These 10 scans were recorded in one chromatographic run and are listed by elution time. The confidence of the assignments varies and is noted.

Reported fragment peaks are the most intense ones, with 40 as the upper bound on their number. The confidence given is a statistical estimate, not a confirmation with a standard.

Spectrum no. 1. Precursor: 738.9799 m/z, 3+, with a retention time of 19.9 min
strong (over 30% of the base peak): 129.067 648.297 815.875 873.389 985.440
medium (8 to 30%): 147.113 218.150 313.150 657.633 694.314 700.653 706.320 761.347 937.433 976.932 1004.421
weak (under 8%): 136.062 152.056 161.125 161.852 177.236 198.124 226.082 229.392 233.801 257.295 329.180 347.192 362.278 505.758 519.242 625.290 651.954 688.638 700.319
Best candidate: S[+79.9663]SSKDSRPSQAAGDNQGDEAK
Confidence: 50%
Lower-ranked matches: SS[+79.9663]SKDSRPSQAAGDNQGDEAK (confidence 30%); SSS[+79.9663]KDSRPSQAAGDNQGDEAK (confidence 20%)
These differ only in where the modification sits.
What each peak is (top candidate): 147.113 (y1) | 218.150 (y2) | 347.192 (y3) | 519.242 (y5) | 761.347 (y7) | 1004.421 (y10) | 694.314 (y14++) | 815.875 (y16++) | 873.389 (y17++) | 937.433 (y18++) | 625.290 (y18+++) | 329.180 (y3-H2O) | 706.320 (prec-H3PO4+++) | 129.067 (int. AG) | 313.150 (int. PSQ)

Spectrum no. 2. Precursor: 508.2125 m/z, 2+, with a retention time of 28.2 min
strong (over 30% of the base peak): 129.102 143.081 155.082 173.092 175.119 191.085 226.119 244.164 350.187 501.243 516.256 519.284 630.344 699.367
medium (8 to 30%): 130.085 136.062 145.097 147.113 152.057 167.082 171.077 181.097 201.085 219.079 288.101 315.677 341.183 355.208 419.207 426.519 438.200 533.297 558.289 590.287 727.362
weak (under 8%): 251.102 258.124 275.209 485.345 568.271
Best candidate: SMS[+79.9663]PTSTPK
Confidence: 99%
Mods: phosphorylation on S3
Chemical formula: C38H67N10O18PS
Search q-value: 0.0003
What each peak is: 147.113 (y1) | 244.164 (y2) | 533.297 (y5) | 630.344 (y6) | 315.677 (y6++) | 219.079 (b2) | 129.102 (y1-H2O) | 130.085 (y1-NH3) | 699.367 (y7-H3PO4) | 350.187 (y7-H3PO4++) | 288.101 (b3-H3PO4) | 191.085 (a2)

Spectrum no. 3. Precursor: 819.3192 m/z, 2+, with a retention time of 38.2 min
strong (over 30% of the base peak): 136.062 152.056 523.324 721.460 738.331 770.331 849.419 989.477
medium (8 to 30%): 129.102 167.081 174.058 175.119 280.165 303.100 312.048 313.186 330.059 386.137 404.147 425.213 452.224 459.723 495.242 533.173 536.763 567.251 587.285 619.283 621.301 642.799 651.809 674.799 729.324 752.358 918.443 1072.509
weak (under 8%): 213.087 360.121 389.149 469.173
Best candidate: [+42.0106]-METM[+15.9949]AS[+79.9663]PGKDNYR
Confidence: 99%
Mods: acetylation on the N-terminus, oxidation on M4 and phosphorylation on S6
Chemical formula: C63H101N18O27PS2
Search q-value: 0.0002
What each peak is: 175.119 (y1) | 452.224 (y3) | 567.251 (y4) | 849.419 (y7) | 425.213 (y7++) | 174.058 (b1) | 303.100 (b2) | 404.147 (b3) | 918.443 (y8-H3PO4) | 459.723 (y8-H3PO4++) | 989.477 (y9-H3PO4) | 495.242 (y9-H3PO4++) | 619.283 (y11-H3PO4++) | 386.137 (b3-H2O) | 533.173 (b4-H2O) | 770.331 (prec-H3PO4++)

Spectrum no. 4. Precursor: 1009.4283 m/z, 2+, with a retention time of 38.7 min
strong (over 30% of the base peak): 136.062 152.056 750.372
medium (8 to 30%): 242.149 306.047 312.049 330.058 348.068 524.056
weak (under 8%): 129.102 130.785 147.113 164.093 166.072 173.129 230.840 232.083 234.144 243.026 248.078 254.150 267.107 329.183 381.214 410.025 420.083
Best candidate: ASLQSGQEGAGDS[+79.9663]PGSQFSK
Confidence: 50%
What each peak is: 147.113 (y1) | 234.144 (y2) | 381.214 (y3) | 750.372 (y7) | 129.102 (y1-H2O) | 254.150 (b3-H2O)

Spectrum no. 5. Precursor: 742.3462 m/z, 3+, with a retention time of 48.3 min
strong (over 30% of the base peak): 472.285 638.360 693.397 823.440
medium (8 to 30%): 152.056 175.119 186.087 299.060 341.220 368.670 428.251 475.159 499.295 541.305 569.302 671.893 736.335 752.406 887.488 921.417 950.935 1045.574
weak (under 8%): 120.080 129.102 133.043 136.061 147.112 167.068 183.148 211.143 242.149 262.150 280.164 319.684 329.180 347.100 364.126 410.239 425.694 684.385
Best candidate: AGISTTSVC[+57.0215]EGQIANPS[+79.9663]PISR
Confidence: 90%
Mods: carbamidomethylation on C9 and phosphorylation on S17
Chemical formula: C88H150N27O36PS
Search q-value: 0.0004
What each peak is: 175.119 (y1) | 262.150 (y2) | 472.285 (y4) | 736.335 (y6) | 368.670 (y6++) | 425.694 (y7++) | 921.417 (y8) | 242.149 (b3) | 329.180 (b4) | 541.305 (y5-H3PO4) | 638.360 (y6-H3PO4) | 319.684 (y6-H3PO4++) | 752.406 (y7-H3PO4) | 823.440 (y8-H3PO4) | 183.148 (int. PI-CO) | 186.087 (int. GQ) | 211.143 (int. PI) | 347.100 (int. C[+57.0215]EG) | 475.159 (int. C[+57.0215]EGQ) | 133.043 (C(cam) immonium)

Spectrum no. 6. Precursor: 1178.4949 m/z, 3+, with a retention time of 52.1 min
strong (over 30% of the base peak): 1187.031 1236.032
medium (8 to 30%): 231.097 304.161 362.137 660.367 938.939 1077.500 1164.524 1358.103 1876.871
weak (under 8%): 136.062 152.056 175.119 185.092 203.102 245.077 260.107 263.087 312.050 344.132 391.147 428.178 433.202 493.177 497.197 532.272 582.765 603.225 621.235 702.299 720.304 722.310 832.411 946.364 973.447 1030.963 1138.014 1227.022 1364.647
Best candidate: TEMMQVDEVPSQDS[+79.9663]PGAAESSISGGMGDKVEER
Confidence: 99%
Mods: phosphorylation on S14
Chemical formula: C138H226N39O61PS3
What each peak is: 175.119 (y1) | 304.161 (y2) | 433.202 (y3) | 532.272 (y4) | 660.367 (y5) | 832.411 (y7) | 1077.500 (y10) | 1164.524 (y11) | 582.765 (y11++) | 1364.647 (y13) | 1876.871 (y19) | 938.939 (y19++) | 1236.032 (y24++) | 231.097 (b2) | 362.137 (b3) | 493.177 (b4) | 621.235 (b5) | 720.304 (b6) | 973.447 (y20-H3PO4++) | 1030.963 (y21-H3PO4++) | 1187.031 (y24-H3PO4++) | 1227.022 (y24-H2O++) | 603.225 (b5-H2O) | 702.299 (b6-H2O) | 946.364 (b8-H2O) | 203.102 (a2) | 185.092 (int. PS) | 245.077 (int. DE) | 260.107 (int. MQ) | 263.087 (int. MM) | 391.147 (int. MMQ) | 428.178 (int. PSQD)

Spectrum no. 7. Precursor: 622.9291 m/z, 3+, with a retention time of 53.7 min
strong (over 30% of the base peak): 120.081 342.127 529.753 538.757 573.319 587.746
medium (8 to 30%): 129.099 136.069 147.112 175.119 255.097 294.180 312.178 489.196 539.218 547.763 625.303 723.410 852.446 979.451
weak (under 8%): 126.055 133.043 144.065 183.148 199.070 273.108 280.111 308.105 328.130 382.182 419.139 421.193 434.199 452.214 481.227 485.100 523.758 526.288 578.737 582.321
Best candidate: [+42.0106]-TEC[+57.0215]FLPPTSS[+79.9663]PSEHR
Confidence: 75%
Lower-ranked matches: [+42.0106]-TEC[+57.0215]FLPPTS[+79.9663]SPSEHR (confidence 15%); [+42.0106]-TEC[+57.0215]FLPPT[+79.9663]SSPSEHR (confidence 5%)
These differ only in where the modification sits.
What each peak is (top candidate): 175.119 (y1) | 312.178 (y2) | 625.303 (y5) | 539.218 (y9++) | 587.746 (y10++) | 144.065 (b1) | 273.108 (b2) | 979.451 (y9-H3PO4) | 538.757 (y10-H3PO4++) | 578.737 (y10-H2O++) | 255.097 (b2-H2O) | 280.111 (int. C[+57.0215]F-CO) | 308.105 (int. C[+57.0215]F) | 120.081 (F immonium) | 133.043 (C(cam) immonium)

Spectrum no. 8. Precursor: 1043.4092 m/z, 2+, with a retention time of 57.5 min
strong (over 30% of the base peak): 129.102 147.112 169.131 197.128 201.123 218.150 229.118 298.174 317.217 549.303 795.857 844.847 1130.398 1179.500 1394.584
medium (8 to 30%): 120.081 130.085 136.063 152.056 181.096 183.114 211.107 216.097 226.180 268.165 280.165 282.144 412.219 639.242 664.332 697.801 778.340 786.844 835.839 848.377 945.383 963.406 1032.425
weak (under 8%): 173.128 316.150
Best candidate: EVAPVTNFS[+79.9663]DS[+79.9663]DDTMVAK
Confidence: 90%
Lower-ranked matches: EVAPVT[+79.9663]NFSDS[+79.9663]DDTMVAK (confidence 5%)
These differ only in where the modification sits.
Mods: phosphorylation on S9 and phosphorylation on S11
Chemical formula: C81H130N20O38P2S
What each peak is (top candidate): 147.112 (y1) | 218.150 (y2) | 317.217 (y3) | 549.303 (y5) | 664.332 (y6) | 229.118 (b2) | 129.102 (y1-H2O) | 130.085 (y1-NH3) | 848.377 (y8-H3PO4) | 963.406 (y9-H3PO4) | 1130.398 (y10-H3PO4) | 639.242 (y11-H3PO4++) | 844.847 (y15-H3PO4++) | 211.107 (b2-H2O) | 282.144 (b3-H2O) | 201.123 (a2) | 169.131 (int. PV-CO) | 197.128 (int. PV) | 216.097 (int. TN) | 268.165 (int. VAP) | 280.165 (int. PVT-H2O) | 298.174 (int. PVT) | 412.219 (int. PVTN) | 120.081 (F immonium)

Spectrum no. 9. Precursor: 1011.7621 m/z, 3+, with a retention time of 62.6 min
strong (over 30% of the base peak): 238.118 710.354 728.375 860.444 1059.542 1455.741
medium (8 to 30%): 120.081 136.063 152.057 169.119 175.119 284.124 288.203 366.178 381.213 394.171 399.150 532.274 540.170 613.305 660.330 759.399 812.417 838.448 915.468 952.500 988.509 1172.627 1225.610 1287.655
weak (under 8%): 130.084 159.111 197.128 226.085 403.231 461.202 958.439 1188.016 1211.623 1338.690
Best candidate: VPS[+79.9663]FESFEDDC[+57.0215]SQSLC[+57.0215]LNKPTMSFK
Confidence: 50%
Lower-ranked matches: VPSFES[+79.9663]FEDDC[+57.0215]SQSLC[+57.0215]LNKPTMSFK (confidence 35%)
These differ only in where the modification sits.
What each peak is (top candidate): 381.213 (y3) | 613.305 (y5) | 710.354 (y6) | 838.448 (y7) | 952.500 (y8) | 1225.610 (y10) | 1338.690 (y11) | 958.439 (y16++) | 197.128 (b2) | 130.084 (y1-NH3) | 120.081 (F immonium)

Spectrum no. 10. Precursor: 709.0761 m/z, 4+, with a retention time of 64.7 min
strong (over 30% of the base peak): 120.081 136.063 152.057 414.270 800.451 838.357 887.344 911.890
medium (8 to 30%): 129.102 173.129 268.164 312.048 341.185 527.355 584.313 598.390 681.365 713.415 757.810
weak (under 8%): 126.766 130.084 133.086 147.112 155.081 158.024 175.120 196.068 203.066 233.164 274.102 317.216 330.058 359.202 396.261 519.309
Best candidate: GSDPS[+79.9663]THQRPPSEMADFLSDAIPGLK
Confidence: 30%
Lower-ranked matches: GSDPSTHQRPPS[+79.9663]EMADFLSDAIPGLK (confidence 25%); GS[+79.9663]DPSTHQRPPSEMADFLSDAIPGLK (confidence 20%); GSDPST[+79.9663]HQRPPSEMADFLSDAIPGLK (confidence 10%)
These differ only in where the modification sits.
What each peak is (top candidate): 147.112 (y1) | 317.216 (y3) | 414.270 (y4) | 527.355 (y5) | 598.390 (y6) | 713.415 (y7) | 800.451 (y8) | 887.344 (b16++) | 129.102 (y1-H2O) | 130.084 (y1-NH3) | 396.261 (y4-H2O) | 838.357 (b16-H3PO4++) | 911.890 (b17-H3PO4++) | 155.081 (int. PG) | 203.066 (int. SD) | 268.164 (int. IPG) | 274.102 (int. SDA) | 120.081 (F immonium)

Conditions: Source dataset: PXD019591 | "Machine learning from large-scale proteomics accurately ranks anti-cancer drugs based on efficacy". Source species: Homo sapiens. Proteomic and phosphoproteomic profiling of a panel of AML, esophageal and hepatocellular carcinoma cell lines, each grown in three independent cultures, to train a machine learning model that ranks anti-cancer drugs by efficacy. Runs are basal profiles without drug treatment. Conditions of this sample: material: cancer cell line. Proteins were subjected to digestion with trypsin. Mass spectrometer: Q Exactive Plus.